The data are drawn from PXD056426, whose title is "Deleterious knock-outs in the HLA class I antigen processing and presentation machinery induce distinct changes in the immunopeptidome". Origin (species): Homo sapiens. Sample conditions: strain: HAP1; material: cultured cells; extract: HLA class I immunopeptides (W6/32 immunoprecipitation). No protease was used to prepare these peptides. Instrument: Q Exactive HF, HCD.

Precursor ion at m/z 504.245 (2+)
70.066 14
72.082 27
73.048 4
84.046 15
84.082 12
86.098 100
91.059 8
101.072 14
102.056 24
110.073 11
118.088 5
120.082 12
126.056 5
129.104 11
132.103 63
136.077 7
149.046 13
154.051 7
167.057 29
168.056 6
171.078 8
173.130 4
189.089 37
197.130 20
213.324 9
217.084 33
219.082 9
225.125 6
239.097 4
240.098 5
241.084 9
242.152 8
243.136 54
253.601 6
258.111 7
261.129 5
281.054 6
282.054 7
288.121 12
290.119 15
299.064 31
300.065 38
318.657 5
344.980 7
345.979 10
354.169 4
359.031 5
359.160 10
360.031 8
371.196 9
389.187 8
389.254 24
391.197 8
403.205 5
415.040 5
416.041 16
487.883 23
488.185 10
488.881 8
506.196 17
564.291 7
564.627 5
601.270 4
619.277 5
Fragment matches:
132.103 → y1 +L
217.084 → b2 +SE
288.121 → b3 +A
359.160 → b4 +A
506.196 → b5 +M(ox)
619.277 → b6 +L
243.136 → y2-18
371.196 → y3-18
488.185 → b5-18
601.270 → b6-18
189.089 → a2
290.119 → AAM(ox) internal
389.187 → M(ox)LQ internal
403.205 → AAM(ox)L internal
84.046 → E-18 immonium
86.098 → L/I immonium
101.072 → Q immonium
102.056 → E immonium
Ranked matches:
* SEAAM(ox)LQEL (prob. 0.99)
Modified residues: oxidation on M5 | Chemical formula: C41H70N10O17S | From protein: Protein arginine N-methyltransferase 5 (PRMT5, O14744) | Species: Homo sapiens | Stretches of unproven order: S1-E2, Q7-E8